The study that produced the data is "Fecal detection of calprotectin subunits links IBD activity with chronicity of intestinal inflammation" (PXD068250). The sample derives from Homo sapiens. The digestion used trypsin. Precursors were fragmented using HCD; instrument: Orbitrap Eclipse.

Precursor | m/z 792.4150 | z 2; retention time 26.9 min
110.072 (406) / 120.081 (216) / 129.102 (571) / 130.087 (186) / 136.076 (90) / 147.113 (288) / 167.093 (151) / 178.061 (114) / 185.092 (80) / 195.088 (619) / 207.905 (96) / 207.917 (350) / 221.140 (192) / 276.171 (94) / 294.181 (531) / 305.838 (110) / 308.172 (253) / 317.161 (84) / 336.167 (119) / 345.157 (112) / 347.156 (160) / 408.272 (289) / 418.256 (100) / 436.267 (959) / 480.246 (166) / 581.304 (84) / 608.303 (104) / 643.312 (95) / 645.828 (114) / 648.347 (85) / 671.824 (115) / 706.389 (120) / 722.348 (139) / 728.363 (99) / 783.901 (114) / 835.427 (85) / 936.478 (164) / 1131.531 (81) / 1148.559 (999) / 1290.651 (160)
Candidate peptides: {"KLGHPDTLNQGEFK": "99%"}
PTMs: none
Formula: C70H110N20O22
Theoretical neutral mass: 1582.8104 Da
Share of listed intensity explained: 82%
Bonds covered: 12 of 13
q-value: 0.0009
Protein match: Protein S100-A9 (S100A9, P06702)
Residues: 25-38
Specificity: one end was not made by the enzyme
Marked peaks: imm(H) = 110.07, imm(F) = 120.08, y1-H2O = 129.10, y1-NH3 = 130.09, y1 = 147.11, int. GH-CO = 167.09, int. GH = 195.09, y2-H2O = 276.17, y2 = 294.18, int. LGH = 308.17, a4 = 408.27, b4-H2O = 418.26, b4 = 436.27, y4 = 480.25, b11++ = 581.30, y5 = 608.30, y11++ = 643.31, b12++ = 645.83, b6 = 648.35, y12++ = 671.82, y6 = 722.35, y13++ = 728.36, precursor-NH3++ = 783.90, y7 = 835.43, y8 = 936.48, y10-NH3 = 1131.53, y10 = 1148.56, b12 = 1290.65